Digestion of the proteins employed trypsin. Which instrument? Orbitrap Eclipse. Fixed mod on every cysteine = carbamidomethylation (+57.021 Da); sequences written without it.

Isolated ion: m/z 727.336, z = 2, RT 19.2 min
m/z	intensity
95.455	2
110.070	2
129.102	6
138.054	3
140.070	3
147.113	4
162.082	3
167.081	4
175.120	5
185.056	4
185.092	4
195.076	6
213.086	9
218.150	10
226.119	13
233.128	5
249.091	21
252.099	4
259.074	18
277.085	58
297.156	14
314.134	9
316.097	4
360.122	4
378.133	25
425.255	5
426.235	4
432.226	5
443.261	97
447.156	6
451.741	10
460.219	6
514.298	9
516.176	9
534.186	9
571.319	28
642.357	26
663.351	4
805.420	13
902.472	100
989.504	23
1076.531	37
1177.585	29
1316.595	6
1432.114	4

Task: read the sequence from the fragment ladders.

Precursor: m/z 727.336; charge: 2+; neutral mass: 1452.657 Da.

Reading the y ions from the C-terminus, with water plus a proton (19.018) as the start:
y1 147.113: +128.095 = K
y2 218.150: +71.037 = A
y4 443.261: +225.111 = a gap consistent with P + Q
y5 514.298: +71.037 = A
y6 571.319: +57.021 = G
y7 642.357: +71.038 = A
y8 805.420: +163.063 = Y
y9 902.472: +97.052 = P
y10 989.504: +87.032 = S
y11 1076.531: +87.027 = S
y12 1177.585: +101.054 = T
MH+ - last y ion: 276.08 = a gap consistent with E + M(+15.99)

Take a proton (1.007) as the start and read the b series from the N-terminus:
b2 277.085: +276.078 = a gap consistent with E + M(+15.99)
b3 378.133: +101.048 = T

What the steps support is [gap 276.078]TSSPYAGA[gap 225.111]AK; they leave the rest open.

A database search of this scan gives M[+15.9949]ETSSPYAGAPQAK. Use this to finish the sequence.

M[+15.9949]E weighs 276.078, for the gap of 276.078.
PQ weighs 225.111, for the gap of 225.111.
Its calculated mass is 1452.655 Da, and the precursor gives 1452.657.

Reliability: near certain
What each peak is:
mz,ion
129.102,y1-H2O
147.113,y1
167.081,internal SP-H2O
185.092,internal SP
213.086,b2-CH4SO
218.150,y2
226.119,internal PQ
249.091,a2
259.074,b2-H2O
277.085,b2
297.156,internal APQ
314.134,b3-CH4SO
360.122,b3-H2O
378.133,b3
426.235,y4-NH3
443.261,y4
447.156,b4-H2O
451.741,y9(2+)
460.219,internal PYAGA
514.298,y5
534.186,b5-H2O
571.319,y6
642.357,y7
805.420,y8
902.472,y9
989.504,y10
1076.531,y11
1177.585,y12